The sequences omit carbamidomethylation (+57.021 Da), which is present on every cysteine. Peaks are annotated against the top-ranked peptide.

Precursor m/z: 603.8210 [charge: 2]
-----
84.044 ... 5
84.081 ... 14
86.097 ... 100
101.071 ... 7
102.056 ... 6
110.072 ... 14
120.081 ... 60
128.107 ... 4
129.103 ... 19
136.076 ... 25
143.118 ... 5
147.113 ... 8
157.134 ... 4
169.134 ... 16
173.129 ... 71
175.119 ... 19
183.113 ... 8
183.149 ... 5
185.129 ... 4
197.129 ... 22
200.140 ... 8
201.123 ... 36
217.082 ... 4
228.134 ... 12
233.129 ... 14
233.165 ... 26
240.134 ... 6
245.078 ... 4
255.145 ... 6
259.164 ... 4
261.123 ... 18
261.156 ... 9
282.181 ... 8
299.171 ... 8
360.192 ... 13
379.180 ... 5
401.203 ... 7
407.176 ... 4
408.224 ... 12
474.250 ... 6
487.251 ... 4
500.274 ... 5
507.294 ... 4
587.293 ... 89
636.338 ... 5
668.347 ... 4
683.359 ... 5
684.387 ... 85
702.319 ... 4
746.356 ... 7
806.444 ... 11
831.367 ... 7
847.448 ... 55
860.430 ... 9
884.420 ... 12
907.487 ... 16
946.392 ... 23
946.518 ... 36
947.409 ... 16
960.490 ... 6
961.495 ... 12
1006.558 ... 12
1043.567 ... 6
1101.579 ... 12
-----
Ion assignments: 86.10 imm L/I, 684.39 y6, 847.45 y7, 946.52 y8, 136.08 imm Y, 175.12 y1, 261.12 b2, 233.13 a2, 360.19 b3, 282.18 internal-PLA, 255.15 y2-NH3, 1043.57 y9, 474.25 y4
Peptide call: YPVYPLAMPR
Estimated confidence: 0.99
PTMs: none; Molecular formula: C58H87N13O13S; Precursor mass error: +0.6 ppm; Matched intensity: 37%; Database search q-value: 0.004; Peptide ends: one end was not made by the enzyme; Order not fixed by the main ion series: P5-L6, A7-P9

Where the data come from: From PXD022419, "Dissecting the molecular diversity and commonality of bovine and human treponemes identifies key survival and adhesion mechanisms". Sample details: organism: Treponema phagedenis; material: cell pellet. Proteolytic enzyme: trypsin. The instrument was Q Exactive.